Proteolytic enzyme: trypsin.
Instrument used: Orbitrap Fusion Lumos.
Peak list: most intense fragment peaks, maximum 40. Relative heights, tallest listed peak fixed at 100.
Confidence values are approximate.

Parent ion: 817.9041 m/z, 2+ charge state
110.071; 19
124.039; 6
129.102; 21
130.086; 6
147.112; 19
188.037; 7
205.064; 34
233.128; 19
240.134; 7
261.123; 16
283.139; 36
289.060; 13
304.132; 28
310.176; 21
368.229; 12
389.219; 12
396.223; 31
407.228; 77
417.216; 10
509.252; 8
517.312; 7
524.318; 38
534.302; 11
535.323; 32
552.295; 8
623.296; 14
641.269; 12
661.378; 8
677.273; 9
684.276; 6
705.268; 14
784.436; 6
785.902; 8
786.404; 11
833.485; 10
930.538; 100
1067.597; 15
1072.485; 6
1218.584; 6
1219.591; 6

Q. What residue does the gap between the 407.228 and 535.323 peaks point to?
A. That is a gap of 128.095, so it matches lysine (K) (residue mass 128.095).

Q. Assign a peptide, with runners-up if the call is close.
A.
#1 GM[Oxidation]VLC[Trioxidation]HPGQIKPYK, high, 90%

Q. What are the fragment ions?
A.
147.112 → y1 +K
310.176 → y2 +Y
407.228 → y3 +P
535.323 → y4 +K
833.485 → y7 +GQI
930.538 → y8 +P
1067.597 → y9 +H
534.302 → y9^2
1218.584 → y10 +C[Trioxidation]
205.064 → b2 +GM[Oxidation]
304.132 → b3 +V
417.216 → b4 +L
705.268 → b6 +C[Trioxidation]H
129.102 → y1-H2O
130.086 → y1-NH3
389.219 → y3-H2O
517.312 → y4-H2O
240.134 → b3-CH4SO
641.269 → b6-CH4SO
677.273 → a6
785.902 → precursor-CH4SO^2
233.128 → internal PY-CO
261.123 → internal PY
283.139 → internal PGQ
289.060 → internal C[Trioxidation]H
396.223 → internal PGQI
524.318 → internal PGQIK
110.071 → imm. H
786.404 → precursor-CH4SO^2 iso1
1219.591 → y10 iso1

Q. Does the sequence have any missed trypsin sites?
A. Missed sites: 0.

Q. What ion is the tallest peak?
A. The annotation at m/z 930.538 is y8, which stands for the last 8 residues (PGQIKPYK), charge 1+.

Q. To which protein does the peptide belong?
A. Elongation factor Tu (tuf, A0A2G9IHV0), residues 291 to 304.